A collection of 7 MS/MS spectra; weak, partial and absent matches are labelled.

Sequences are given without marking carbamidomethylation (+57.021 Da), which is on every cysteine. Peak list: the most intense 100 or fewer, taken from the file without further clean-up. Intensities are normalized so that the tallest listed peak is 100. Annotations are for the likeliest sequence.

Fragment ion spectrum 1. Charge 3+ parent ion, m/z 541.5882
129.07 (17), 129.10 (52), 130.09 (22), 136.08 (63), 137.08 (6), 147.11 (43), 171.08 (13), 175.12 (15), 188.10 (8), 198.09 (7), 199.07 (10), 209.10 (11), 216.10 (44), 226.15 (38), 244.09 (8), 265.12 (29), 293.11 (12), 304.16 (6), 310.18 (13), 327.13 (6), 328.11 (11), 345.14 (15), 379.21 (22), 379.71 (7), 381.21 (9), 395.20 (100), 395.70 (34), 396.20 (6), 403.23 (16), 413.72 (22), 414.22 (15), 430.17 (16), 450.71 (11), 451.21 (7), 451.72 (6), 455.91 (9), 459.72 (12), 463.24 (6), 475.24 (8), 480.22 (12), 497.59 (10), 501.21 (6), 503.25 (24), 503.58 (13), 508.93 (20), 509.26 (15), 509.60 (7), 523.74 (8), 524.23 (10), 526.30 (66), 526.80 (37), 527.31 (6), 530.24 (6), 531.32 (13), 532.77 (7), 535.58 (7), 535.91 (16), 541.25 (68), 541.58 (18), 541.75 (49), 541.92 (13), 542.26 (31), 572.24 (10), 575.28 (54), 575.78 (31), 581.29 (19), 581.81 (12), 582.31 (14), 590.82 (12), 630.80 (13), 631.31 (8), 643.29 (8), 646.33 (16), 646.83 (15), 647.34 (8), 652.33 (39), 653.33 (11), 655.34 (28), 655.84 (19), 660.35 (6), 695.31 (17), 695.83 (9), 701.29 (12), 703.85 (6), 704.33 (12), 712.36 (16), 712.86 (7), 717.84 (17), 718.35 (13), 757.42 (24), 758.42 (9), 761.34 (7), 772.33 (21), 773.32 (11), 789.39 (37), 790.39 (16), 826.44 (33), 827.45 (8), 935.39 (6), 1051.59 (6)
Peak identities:
175.12	y1
304.16	y2
403.23	y3
531.32	y4
660.35	y5
757.42	y6
379.21	y6 2+
575.28	y9 2+
704.33	y11 2+
761.34	y12 2+
216.10	b2
345.14	b3
826.44	y7-H3PO4
413.72	y7-H3PO4 2+
1051.59	y9-H3PO4
526.30	y9-H3PO4 2+
590.82	y10-H3PO4 2+
630.80	y10-H2O 2+
655.34	y11-H3PO4 2+
695.31	y11-H2O 2+
712.36	y12-H3PO4 2+
198.09	b2-H2O
199.07	b2-NH3
327.13	b3-H2O
328.11	b3-NH3
188.10	a2
508.93	precursor-H3PO4 3+
535.58	precursor-H2O 3+
535.91	precursor-NH3 3+
379.71	y6 2+ isotope
414.22	y7-H3PO4 2+ isotope
509.26	precursor-H3PO4 3+ isotope
509.60	precursor-H3PO4 3+ 2nd isotope
526.80	y9-H3PO4 2+ isotope
575.78	y9 2+ isotope
631.31	y10-H2O 2+ isotope
655.84	y11-H3PO4 2+ isotope
712.86	y12-H3PO4 2+ isotope
758.42	y6 isotope
827.45	y7-H3PO4 isotope
Candidate peptides:
- TNEEPKS(+79.97)PEKVER: very strong, 99%
Monoisotopic mass: 1621.7349 Da
Mass error: +4.9 ppm
Share of listed intensity explained: 38%
Residues whose order the peaks leave open: P5-S7

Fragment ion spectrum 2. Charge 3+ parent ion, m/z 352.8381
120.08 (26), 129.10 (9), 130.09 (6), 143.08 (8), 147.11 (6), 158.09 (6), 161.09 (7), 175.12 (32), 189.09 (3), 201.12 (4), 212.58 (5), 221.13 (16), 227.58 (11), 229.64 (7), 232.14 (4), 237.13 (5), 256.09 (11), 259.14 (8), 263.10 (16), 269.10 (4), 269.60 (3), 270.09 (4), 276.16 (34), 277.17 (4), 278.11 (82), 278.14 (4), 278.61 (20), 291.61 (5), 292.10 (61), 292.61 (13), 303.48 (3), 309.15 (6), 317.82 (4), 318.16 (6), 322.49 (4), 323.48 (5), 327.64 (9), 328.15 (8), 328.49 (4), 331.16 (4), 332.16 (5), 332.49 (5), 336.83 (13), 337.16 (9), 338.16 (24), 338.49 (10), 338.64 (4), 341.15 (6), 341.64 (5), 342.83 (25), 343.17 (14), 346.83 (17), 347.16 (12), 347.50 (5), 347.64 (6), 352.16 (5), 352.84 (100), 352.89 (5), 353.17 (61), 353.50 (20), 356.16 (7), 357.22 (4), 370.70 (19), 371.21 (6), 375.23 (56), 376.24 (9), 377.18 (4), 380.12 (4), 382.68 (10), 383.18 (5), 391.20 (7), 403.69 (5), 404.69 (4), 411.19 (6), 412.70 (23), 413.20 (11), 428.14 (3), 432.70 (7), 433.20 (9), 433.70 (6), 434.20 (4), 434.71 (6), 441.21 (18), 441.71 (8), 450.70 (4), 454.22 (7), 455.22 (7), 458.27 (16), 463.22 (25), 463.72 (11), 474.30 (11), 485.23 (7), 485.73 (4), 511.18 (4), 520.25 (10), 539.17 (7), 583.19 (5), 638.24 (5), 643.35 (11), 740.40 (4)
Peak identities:
175.12	y1
276.16	y2
375.23	y3
474.30	y4
434.71	y7 2+
485.23	y8 2+
189.09	b2
583.19	b5
158.09	y1-NH3
259.14	y2-NH3
357.22	y3-H2O
161.09	a2
346.83	precursor-H2O 3+
352.84	precursor 3+
277.17	y2 isotope
347.16	precursor-H2O 3+ isotope
347.50	precursor-H2O 3+ 2nd isotope
353.17	precursor 3+ isotope
353.50	precursor 3+ 2nd isotope
376.24	y3 isotope
Candidate peptides:
- STINEVVTR, carrying a calcium ion in place of two protons (+37.947 Da) at an undetermined site: strong, 90%

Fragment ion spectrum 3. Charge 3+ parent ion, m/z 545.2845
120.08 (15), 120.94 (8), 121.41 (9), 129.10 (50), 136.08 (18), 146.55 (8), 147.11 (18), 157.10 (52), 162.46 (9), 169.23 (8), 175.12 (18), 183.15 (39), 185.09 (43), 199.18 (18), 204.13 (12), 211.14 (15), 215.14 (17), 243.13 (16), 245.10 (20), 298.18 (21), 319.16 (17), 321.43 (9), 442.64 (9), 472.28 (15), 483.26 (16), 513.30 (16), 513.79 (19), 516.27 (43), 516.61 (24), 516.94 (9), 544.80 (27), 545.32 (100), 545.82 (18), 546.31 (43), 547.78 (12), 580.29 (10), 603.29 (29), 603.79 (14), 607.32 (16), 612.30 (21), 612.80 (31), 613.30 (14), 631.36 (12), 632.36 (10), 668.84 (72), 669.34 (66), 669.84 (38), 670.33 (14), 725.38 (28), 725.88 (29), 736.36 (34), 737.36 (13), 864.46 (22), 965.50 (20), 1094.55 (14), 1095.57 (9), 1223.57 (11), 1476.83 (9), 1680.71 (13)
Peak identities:
175.12	y1
607.32	y4
736.36	y5
864.46	y6
965.50	y7
483.26	y7 2+
1094.55	y8
547.78	y8 2+
1223.57	y9
612.30	y9 2+
668.84	y10 2+
725.38	y11 2+
516.27	y12 3+
185.09	b2
298.18	b3
603.29	y9-H2O 2+
157.10	a2
183.15	internal PI-CO
211.14	internal PI
215.14	internal TL
243.13	internal LE
516.61	y12 3+ isotope
516.94	y12 3+ 2nd isotope
603.79	y9-H2O 2+ isotope
612.80	y9 2+ isotope
613.30	y9 2+ 2nd isotope
669.34	y10 2+ isotope
669.84	y10 2+ 2nd isotope
670.33	y10 2+ 3rd isotope
725.88	y11 2+ isotope
737.36	y5 isotope
1095.57	y8 isotope
Candidate peptides:
- SPILEETKEW(+31.99)TLR: strong, 85%
- something unlisted: very weak, 15%
Monoisotopic mass: 1632.8359 Da
Mass error: -2.6 ppm
Share of listed intensity explained: 61%
Residues whose order the peaks leave open: W10-L12

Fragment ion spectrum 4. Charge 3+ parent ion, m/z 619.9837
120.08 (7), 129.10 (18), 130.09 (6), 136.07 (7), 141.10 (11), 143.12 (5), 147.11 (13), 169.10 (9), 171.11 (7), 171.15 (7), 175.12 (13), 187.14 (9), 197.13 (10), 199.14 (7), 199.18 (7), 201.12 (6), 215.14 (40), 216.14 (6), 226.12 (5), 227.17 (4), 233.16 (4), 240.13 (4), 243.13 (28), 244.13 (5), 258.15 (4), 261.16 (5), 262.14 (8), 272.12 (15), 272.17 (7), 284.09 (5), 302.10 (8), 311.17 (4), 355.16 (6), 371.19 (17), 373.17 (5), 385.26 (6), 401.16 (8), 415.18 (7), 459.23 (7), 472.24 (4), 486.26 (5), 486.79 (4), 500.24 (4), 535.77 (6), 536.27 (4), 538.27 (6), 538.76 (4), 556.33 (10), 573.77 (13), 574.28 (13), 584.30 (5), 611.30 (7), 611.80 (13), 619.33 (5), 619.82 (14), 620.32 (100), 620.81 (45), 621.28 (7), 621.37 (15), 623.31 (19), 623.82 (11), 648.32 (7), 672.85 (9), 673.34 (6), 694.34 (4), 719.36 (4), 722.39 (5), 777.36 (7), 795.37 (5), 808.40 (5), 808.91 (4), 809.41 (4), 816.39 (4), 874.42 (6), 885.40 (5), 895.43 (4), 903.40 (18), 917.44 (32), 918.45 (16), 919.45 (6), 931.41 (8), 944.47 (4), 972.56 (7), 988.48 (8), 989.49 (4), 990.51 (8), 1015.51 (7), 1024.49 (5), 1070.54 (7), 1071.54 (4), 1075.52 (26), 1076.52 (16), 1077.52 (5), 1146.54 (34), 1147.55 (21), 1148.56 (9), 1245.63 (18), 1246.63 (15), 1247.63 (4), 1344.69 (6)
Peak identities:
175.12	y1
272.17	y2
385.26	y3
917.44	y7
459.23	y7 2+
988.48	y8
1075.52	y9
538.27	y9 2+
1146.54	y10
573.77	y10 2+
1245.63	y11
623.31	y11 2+
1344.69	y12
672.85	y12 2+
722.39	y13 2+
808.40	y15 2+
243.13	b2
415.18	b4
215.14	a2
240.13	internal VAS-H2O
258.15	internal VAS
272.12	internal GDV
284.09	internal EGD-H2O
302.10	internal EGD
371.19	internal GDVV
401.16	internal EGDV
136.07	immonium Y
216.14	a2 isotope
538.76	y9 2+ isotope
574.28	y10 2+ isotope
918.45	y7 isotope
919.45	y7 2nd isotope
989.49	y8 isotope
1076.52	y9 isotope
1077.52	y9 2nd isotope
1147.55	y10 isotope
1148.56	y10 2nd isotope
1246.63	y11 isotope
1247.63	y11 2nd isotope
Candidate peptides:
- IEGDVVVASAYSH(+15.99)ELPR: very weak, 35%
- something unlisted: moderate, 65%

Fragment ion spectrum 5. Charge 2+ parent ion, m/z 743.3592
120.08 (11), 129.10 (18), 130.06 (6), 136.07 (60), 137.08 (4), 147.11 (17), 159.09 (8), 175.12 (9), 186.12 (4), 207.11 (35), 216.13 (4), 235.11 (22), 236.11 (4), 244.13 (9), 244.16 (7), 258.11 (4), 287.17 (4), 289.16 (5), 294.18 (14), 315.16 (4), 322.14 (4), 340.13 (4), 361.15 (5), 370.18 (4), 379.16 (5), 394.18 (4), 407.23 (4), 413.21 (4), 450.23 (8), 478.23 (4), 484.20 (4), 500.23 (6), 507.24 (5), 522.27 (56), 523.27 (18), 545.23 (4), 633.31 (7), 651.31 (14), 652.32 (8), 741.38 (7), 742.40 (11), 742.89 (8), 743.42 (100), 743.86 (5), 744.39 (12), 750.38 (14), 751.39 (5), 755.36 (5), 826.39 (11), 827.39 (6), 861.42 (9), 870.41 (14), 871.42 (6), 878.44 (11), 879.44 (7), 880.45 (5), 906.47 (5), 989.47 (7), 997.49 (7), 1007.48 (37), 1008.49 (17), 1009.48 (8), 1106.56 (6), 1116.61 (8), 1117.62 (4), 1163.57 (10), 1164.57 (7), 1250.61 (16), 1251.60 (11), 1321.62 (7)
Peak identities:
147.11	y1
294.18	y2
522.27	y4
651.31	y5
750.38	y6
878.44	y7
1007.48	y8
1106.56	y9
1163.57	y10
1250.61	y11
1321.62	y12
235.11	b2
322.14	b3
379.16	b4
478.23	b5
129.10	y1-H2O
633.31	y5-H2O
861.42	y7-NH3
989.47	y8-H2O
361.15	b4-H2O
207.11	a2
450.23	a5
244.13	internal SGV
258.11	internal EQ
315.16	internal ASGV
120.08	immonium F
136.07	immonium Y
137.08	immonium Y isotope
236.11	b2 isotope
523.27	y4 isotope
652.32	y5 isotope
751.39	y6 isotope
879.44	y7 isotope
880.45	y7 2nd isotope
1164.57	y10 isotope
Candidate peptides:
- YASGVEQVEPMFK via the M+1 peak: very strong, 99%
Monoisotopic mass: 1483.7017 Da
Share of listed intensity explained: 59%
Residues whose order the peaks leave open: P10-M11

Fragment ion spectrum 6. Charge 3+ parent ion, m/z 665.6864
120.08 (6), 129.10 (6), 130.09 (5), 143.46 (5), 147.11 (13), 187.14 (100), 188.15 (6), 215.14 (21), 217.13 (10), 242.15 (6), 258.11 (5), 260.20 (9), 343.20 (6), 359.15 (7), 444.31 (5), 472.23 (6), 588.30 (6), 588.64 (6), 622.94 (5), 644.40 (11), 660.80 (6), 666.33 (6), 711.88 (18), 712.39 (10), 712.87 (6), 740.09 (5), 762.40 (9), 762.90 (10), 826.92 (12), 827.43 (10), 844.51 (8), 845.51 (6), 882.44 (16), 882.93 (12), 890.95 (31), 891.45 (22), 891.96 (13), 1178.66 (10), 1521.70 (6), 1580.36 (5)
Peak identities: -
Candidate peptides: unidentified

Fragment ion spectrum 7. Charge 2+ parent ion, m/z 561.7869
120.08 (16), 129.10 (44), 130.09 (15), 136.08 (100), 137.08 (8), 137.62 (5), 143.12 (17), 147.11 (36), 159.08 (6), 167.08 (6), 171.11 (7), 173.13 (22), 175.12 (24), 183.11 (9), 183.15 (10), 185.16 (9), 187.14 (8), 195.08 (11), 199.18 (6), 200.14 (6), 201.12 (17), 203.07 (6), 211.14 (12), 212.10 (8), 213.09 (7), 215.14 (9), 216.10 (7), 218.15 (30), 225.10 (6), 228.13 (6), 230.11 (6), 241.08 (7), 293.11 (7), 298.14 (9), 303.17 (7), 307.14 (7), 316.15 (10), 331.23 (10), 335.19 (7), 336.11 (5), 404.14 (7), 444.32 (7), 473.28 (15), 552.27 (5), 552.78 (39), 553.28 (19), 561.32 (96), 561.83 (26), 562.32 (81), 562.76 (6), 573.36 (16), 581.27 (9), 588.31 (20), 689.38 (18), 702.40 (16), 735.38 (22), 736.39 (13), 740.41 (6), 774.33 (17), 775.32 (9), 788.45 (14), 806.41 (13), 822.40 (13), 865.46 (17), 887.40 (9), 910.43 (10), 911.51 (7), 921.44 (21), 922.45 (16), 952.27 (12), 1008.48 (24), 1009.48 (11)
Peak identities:
175.12	y1
303.17	y2
473.28	y4
588.31	y5
735.38	y6
806.41	y7
921.44	y8
1008.48	y9
201.12	b2
316.15	b3
183.11	b2-H2O
298.14	b3-H2O
173.13	a2
552.27	precursor-H2O 2+
120.08	immonium F
552.78	precursor-H2O 2+ isotope
553.28	precursor-H2O 2+ 2nd isotope
922.45	y8 isotope
1009.48	y9 isotope
Candidate peptides:
- LSDAFDAVQR via the M+1 peak: very strong, 99%
Monoisotopic mass: 1120.5513 Da
Share of listed intensity explained: 28%
Residues whose order the peaks leave open: A7-V8

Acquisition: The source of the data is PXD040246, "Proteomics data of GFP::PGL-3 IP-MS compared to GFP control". Sample organism: Caenorhabditis elegans. The sample: material: embryos; treatment: heat stress (26 °C); extract: GFP-Trap immunoprecipitation. The proteins were cleaved with trypsin. Acquired on Orbitrap Exploris 480 with HCD.